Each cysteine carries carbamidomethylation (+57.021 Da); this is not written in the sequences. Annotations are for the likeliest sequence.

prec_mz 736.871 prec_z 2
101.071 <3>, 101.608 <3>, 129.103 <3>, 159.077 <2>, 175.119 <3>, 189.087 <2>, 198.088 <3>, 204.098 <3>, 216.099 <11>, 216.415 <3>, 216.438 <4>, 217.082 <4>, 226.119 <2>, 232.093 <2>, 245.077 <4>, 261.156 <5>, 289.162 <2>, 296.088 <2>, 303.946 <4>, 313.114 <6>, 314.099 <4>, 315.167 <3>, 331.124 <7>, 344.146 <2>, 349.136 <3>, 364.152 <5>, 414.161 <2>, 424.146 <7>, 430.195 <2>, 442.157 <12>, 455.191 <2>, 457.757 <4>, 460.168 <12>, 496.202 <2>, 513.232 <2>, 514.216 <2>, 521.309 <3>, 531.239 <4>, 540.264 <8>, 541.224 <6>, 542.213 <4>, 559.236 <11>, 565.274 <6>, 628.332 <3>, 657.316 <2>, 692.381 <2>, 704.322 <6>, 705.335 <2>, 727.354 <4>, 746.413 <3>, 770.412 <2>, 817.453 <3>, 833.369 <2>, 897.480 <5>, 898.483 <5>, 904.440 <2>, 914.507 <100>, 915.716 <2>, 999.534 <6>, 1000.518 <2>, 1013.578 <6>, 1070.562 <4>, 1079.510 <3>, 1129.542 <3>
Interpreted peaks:
mz,ion
101.071,Q immonium
175.119,y1
198.088,int. SQ-H2O
216.099,int. SQ
217.082,a2
245.077,b2
313.114,int. DSQ-H2O
314.099,b3-H2O
315.167,int. SQV
331.124,int. DSQ
430.195,int. DSQV
442.157,b4-H2O
457.757,y8++
460.168,b4
531.239,a5
541.224,b5-H2O
542.213,b5-NH3
559.236,b5
746.413,y6
817.453,y7
897.480,y8-NH3
898.483,y8-NH3 isotope
914.507,y8
1013.578,y9
Call: EDSQVPATQTLQR
P(correct): 99%
Alternatives: none
Mods: none
Intensity explained: 64%
Bonds covered: 6 of 12
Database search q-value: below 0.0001
Neutral mass: 1471.727 Da
Stretches of unproven order: E1-D2, S3-Q4, T8-Q12

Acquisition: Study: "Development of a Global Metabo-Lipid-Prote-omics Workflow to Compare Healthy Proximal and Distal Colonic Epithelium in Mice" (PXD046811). Sample from Mus musculus. Experimental condition: genotype: wild type; health: healthy. Enzyme: trypsin. The instrument in this experiment was Q Exactive HF-X; ions were fragmented by HCD.